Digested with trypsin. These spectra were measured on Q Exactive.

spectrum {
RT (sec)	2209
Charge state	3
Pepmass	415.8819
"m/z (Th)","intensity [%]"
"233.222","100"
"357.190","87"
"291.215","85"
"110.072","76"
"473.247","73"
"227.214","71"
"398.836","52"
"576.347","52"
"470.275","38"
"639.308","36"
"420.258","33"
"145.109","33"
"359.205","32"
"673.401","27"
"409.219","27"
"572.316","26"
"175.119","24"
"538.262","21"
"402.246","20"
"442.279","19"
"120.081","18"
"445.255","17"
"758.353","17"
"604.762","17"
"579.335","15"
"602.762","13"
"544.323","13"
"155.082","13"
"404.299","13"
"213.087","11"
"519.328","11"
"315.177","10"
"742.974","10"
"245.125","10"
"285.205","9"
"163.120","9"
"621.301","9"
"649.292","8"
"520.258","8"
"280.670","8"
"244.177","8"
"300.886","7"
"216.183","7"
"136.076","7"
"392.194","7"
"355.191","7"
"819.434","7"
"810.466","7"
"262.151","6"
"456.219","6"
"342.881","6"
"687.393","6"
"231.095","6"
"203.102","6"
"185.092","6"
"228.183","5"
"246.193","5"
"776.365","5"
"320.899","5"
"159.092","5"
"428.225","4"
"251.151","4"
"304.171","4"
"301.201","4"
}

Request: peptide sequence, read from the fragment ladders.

The precursor has m/z 415.8819 and charge 3+, which gives a neutral mass of 1244.624 Da.

y-ion series, C-terminus onward, starting at 19.018 (water plus a proton):
y1 175.119: +156.101 = R
y2 262.151: +87.032 = S
y3 409.219: +147.068 = F
y4 538.262: +129.043 = E
y5 639.308: +101.046 = T
y6 776.365: +137.057 = H
From the last y ion to the whole peptide (MH+): 469.27 = residues left unassigned

The b ions, taken from the N-terminus, build up from a proton (1.007):
b2 357.190: +356.183 = a gap that may be D + P, after taking off the terminal +144.10 (this step gives no order)
b3 470.275: +113.085 = L/I

These steps get as far as [356.183]LHTEFSR, leaving the gaps open. L = Leu or Ile.

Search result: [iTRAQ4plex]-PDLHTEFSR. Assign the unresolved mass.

The gap of 356.183 is [iTRAQ4plex]-PD, calculated 356.182.
Whole peptide: calculated 1244.627 Da, measured 1244.624.

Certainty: 0.99
Assignments:
y1+	175.12
y2+	262.15
y3+	409.22
y4+	538.26
y5+	639.31
y6+	776.37
b2+	357.19
b3+	470.28
b4++	304.17
y2-NH3+	245.13
y3-NH3+	392.19
y4-H2O+	520.26
y5-H2O+	621.30
y6-H2O+	758.35
a3+	442.28
immonium H	110.07
immonium F	120.08
intact tag	145.11